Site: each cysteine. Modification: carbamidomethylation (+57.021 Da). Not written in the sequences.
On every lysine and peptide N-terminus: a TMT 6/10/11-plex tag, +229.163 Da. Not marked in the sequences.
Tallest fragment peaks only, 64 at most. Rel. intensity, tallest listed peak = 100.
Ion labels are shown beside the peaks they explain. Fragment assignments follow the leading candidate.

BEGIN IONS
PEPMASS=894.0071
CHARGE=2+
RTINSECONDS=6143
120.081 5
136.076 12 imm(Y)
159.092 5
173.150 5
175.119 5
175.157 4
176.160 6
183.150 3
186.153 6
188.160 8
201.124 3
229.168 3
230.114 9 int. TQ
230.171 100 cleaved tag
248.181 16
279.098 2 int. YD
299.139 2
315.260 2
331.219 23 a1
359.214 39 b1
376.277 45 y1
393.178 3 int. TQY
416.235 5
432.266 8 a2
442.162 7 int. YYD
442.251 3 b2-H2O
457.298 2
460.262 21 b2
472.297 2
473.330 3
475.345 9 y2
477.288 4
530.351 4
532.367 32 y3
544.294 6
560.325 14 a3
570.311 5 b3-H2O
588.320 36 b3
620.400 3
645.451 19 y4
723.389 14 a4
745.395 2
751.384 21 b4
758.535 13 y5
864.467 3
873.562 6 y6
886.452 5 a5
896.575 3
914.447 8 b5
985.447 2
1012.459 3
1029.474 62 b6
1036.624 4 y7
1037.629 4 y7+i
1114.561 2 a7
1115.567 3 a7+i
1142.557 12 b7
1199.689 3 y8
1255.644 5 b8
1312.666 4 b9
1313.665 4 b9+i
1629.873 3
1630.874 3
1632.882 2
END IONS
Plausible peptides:
- ETQYYDILGVK (99%)
Modifications: only the fixed ones; Chemical formula: C77[13C]8H133N15[15N]2O24; Mass error: +4.4 ppm; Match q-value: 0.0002; From protein: DnaJ homolog subfamily A member 4 (Dnaja4, Q9JMC3); Protein positions: 4-14; Protein's organism: Mus musculus; Precursor neutral mass: 1786.000 Da; Stretches of unproven order: none

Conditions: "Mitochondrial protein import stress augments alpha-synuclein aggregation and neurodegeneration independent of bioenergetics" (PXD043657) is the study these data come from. Material from Mus musculus was analysed. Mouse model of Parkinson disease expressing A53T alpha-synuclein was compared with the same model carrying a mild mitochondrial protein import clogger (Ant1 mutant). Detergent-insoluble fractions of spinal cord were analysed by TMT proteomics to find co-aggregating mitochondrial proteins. Sample details: material: spinal cord, Triton X-100 insoluble fraction; extract: 0.5% Triton X-100 insoluble fraction. The protein sample was treated with trypsin for digestion. The instrument was Orbitrap Fusion Lumos.